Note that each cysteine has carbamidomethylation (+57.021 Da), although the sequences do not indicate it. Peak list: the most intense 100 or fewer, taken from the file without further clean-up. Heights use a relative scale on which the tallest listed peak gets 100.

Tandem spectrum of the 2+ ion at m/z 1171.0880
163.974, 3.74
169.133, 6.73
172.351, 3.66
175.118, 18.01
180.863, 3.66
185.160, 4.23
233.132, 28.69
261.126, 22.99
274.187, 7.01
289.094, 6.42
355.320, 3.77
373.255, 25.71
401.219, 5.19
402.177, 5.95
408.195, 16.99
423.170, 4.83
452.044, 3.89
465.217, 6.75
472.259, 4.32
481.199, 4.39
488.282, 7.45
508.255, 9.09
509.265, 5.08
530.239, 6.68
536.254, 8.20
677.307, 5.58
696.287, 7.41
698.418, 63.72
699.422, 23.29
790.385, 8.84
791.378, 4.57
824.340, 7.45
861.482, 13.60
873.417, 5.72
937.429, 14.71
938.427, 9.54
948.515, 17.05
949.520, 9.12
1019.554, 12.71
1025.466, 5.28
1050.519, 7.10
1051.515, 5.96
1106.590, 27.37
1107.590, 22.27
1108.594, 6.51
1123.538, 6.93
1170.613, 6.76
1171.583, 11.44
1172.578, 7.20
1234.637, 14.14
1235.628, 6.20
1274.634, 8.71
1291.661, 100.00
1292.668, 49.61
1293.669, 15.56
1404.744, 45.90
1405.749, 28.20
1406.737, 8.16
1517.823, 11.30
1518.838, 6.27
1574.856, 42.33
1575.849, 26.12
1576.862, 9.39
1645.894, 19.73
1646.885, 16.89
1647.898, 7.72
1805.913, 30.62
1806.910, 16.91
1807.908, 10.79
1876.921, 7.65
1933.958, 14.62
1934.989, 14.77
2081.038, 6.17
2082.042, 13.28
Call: M[+15.9949]IFGACAGLIGQSASYPLDVVR
Estimated probability: 99%
Mods: oxidation on M1
Elemental formula: C103H165N27O31S2
Theoretical neutral mass: 2340.1606 Da
Intensity explained: 91%
Protein match: Mitochondrial coenzyme A transporter SLC25A42 (SLC25A42, Q86VD7)
Protein's organism: Homo sapiens
Stretches of unproven order: M1-I2, P17-L18
Marked peaks:
- 1291.661: y12
- 698.418: y6
- 1292.668: y12 M+1
- 1404.744: y13
- 1574.856: y15
- 1805.913: y17
- 233.132: a2
- 1405.749: y13 M+1
- 1106.590: y10
- 1575.849: y15 M+1
- 373.255: y3
- 699.422: y6 M+1
- 261.126: b2
- 1107.590: y10 M+1
- 1645.894: y16
- 175.118: y1
- 948.515: y8
- 408.195: b3
- 1806.910: y17 M+1
- 1646.885: y16 M+1
- 1293.669: y12 M+2
- 1934.989: y19 M+1
- 937.429: b9
- 1933.958: y19
- 1234.637: y11
- 861.482: y7
- 2082.042: y20 M+1
- 1019.554: y9
- 1171.583: b12-CH4SO
- 1517.823: y14
- 1807.908: y17 M+2
- 938.427: b9 M+1
- 1576.862: y15 M+2
- 949.520: y8 M+1
- 508.255: a5
- 1274.634: y12-NH3
- 536.254: b5
- 1406.737: y13 M+2
- 1647.898: y16 M+2
- 488.282: y4
- 824.340: b8
- 696.287: b6
- 1172.578: b12-CH4SO M+1
- 1050.519: b10
- 274.187: y2
- 465.217: b4
- 1108.594: y10 M+2
- 289.094: internal GAC
- 1518.838: y14 M+1
- 1235.628: y11 M+1
- 2081.038: y20
- 1051.515: b10 M+1
- 402.177: internal CAGL
- 873.417: b9-CH4SO
- 401.219: b4-CH4SO
- 509.265: a5 M+1
- 472.259: b5-CH4SO

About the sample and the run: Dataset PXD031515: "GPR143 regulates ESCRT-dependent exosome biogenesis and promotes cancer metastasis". In terms of species, the sample is from Homo sapiens. The mass spectrometer was Q Exactive.